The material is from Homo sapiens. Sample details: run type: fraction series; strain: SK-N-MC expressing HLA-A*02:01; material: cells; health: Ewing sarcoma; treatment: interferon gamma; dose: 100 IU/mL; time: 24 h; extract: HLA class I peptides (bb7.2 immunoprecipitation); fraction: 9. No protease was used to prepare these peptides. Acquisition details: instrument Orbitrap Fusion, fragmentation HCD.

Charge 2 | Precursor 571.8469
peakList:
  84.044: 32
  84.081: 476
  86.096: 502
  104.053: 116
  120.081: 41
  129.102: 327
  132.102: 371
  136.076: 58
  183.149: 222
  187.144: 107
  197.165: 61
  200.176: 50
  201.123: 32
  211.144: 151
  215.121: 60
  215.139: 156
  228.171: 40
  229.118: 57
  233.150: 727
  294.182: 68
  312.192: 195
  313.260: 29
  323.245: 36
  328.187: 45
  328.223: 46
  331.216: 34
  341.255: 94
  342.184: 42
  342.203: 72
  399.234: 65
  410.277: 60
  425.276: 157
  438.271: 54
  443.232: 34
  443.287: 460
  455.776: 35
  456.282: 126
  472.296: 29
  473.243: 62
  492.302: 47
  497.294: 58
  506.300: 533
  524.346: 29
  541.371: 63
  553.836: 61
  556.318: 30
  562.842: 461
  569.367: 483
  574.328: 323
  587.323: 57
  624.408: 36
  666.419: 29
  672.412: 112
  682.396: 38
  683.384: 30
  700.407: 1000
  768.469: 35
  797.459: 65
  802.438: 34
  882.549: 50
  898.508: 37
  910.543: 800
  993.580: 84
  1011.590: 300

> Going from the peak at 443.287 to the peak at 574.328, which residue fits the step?
Between the peaks lies a gap of 131.041, matching methionine (M), for which the residue mass is 131.040.

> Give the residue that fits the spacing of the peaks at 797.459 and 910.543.
The spacing of 113.084 matches leucine or isoleucine (L/I), whose residue mass is 113.084.

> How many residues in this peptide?
10 residues.

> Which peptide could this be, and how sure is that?
KVLDIMPLTL
Estimated confidence: 0.99

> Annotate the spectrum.
132.102: y1
233.150: y2
443.287: y4
574.328: y5
802.438: y7
228.171: b2
341.255: b3
456.282: b4
569.367: b5
700.407: b6
797.459: b7
399.234: b7^2+
910.543: b8
455.776: b8^2+
1011.590: b9
506.300: b9^2+
215.139: y2-H2O
328.223: y3-H2O
425.276: y4-H2O
556.318: y5-H2O
211.144: b2-NH3
323.245: b3-H2O
438.271: b4-H2O
682.396: b6-H2O
683.384: b6-NH3
993.580: b9-H2O
497.294: b9-H2O^2+
200.176: a2
313.260: a3
541.371: a5
672.412: a6
882.549: a8
562.842: prec-H2O^2+
201.123: int LD-CO
229.118: int LD
294.182: int PLT-H2O
312.192: int PLT
328.187: int VLD
342.184: int IMP
342.203: int LDI
443.232: int MPLT
473.243: int LDIM
84.081: immonium K-NH3
86.096: immonium L/I
104.053: immonium M

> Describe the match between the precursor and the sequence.
Using the theoretical m/z of 571.8463, one obtains an error of +1.0 ppm.

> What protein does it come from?
ATP-dependent RNA helicase DDX24 (DDX24, Q9GZR7), residues 608 to 617.

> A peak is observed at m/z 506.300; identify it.
m/z 506.300 is due to b9^2+, that is, the first 9 residues (KVLDIMPLT), charge 2+.